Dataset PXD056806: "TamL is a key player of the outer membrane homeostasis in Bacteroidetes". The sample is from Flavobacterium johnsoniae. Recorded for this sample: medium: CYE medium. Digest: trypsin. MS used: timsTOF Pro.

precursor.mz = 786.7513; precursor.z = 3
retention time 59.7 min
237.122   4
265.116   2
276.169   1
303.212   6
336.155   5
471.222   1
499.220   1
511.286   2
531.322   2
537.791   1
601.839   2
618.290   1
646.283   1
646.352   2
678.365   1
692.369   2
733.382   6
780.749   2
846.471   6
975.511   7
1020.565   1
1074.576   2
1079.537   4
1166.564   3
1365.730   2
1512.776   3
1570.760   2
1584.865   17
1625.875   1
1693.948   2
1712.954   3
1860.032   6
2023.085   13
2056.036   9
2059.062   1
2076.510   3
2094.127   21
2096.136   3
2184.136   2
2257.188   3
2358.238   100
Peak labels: 303.212 y2+; 531.322 y4+; 646.352 y5+; 733.382 y6+; 846.471 y7+; 975.511 y8+; 1074.576 y9+; 537.791 y9++; 601.839 y10++; 1584.865 y14+; 1712.954 y15+; 1860.032 y16+; 2023.085 y17+; 2094.127 y18+; 2257.188 y19+; 265.116 b2+; 336.155 b3+; 499.220 b4+; 646.283 b5+; 692.369 b12++; 1512.776 b13+; 1625.875 b14+; 2056.036 b18+; 2184.136 b19+; 1365.730 b12-H2O+; 237.122 a2+; 471.222 a4+; 618.290 a5+; 780.749 precursor-H2O+++; 2358.238 precursor+; 276.169 int. FK; 511.286 int. PGIDK
Leading candidate: TYAYFKPGIDKVEISDLDKR - 99%
Molecular formula: C108H168N26O33; Mass error: +2.3 ppm; Share of listed intensity explained: 92%; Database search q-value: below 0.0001; From protein: DUF4136 domain-containing protein (SAMN05444388_11386, A0A1M6S526); Protein positions: 38-57